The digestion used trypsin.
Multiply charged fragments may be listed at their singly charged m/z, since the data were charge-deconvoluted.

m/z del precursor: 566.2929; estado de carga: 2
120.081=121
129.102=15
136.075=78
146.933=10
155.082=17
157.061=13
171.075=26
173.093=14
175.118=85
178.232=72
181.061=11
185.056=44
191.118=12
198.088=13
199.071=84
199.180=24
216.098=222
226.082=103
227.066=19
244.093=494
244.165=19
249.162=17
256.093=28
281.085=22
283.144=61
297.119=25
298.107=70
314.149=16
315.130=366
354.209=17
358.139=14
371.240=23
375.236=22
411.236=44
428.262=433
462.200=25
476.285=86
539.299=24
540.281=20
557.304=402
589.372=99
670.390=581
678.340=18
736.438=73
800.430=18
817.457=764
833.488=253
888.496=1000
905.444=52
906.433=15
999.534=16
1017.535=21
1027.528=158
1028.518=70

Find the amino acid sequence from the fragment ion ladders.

The precursor at m/z 566.2929, charge 2+, has a neutral mass of 1130.571 Da.

Stepping through the y ions from the C-terminus, beginning from water plus a proton (19.018):
y1 175.118: +156.100 = R
y3 371.240: +196.122 = a gap consistent with P + V
y4 428.262: +57.022 = G
y5 557.304: +129.042 = E
y6 670.390: +113.086 = L/I
y7 817.457: +147.067 = F
y8 888.496: +71.039 = A
y9 1017.535: +129.039 = E
The whole peptide (MH+) lies 114.04 above the last y ion, matching N

Series: b; read from: N-terminus; start: a proton (1.007):
b2 244.093: +243.086 = a gap consistent with D + Q, or E + N, or G + W
b3 315.130: +71.037 = A
b4 462.200: +147.070 = F

Together the steps give NEAFLEG<196.122>R, with each open stretch written as its mass. L is written for L/I.

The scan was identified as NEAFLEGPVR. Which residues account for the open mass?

PV weighs 196.121, for the gap of 196.122.
Whole peptide: calculated 1130.572 Da, measured 1130.571.

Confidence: very high, 99%
Ion assignments: [(120.081, "imm(F)"), (155.082, "int. GP"), (175.118, "y1"), (216.098, "a2"), (226.082, "b2-H2O"), (227.066, "b2-NH3"), (244.093, "b2"), (297.119, "b3-H2O"), (298.107, "b3-NH3"), (315.130, "b3"), (371.240, "y3"), (411.236, "y4-NH3"), (428.262, "y4"), (462.200, "b4"), (539.299, "y5-H2O"), (540.281, "y5-NH3"), (557.304, "y5"), (670.390, "y6"), (800.430, "y7-NH3"), (817.457, "y7"), (888.496, "y8"), (999.534, "y9-H2O"), (1017.535, "y9")]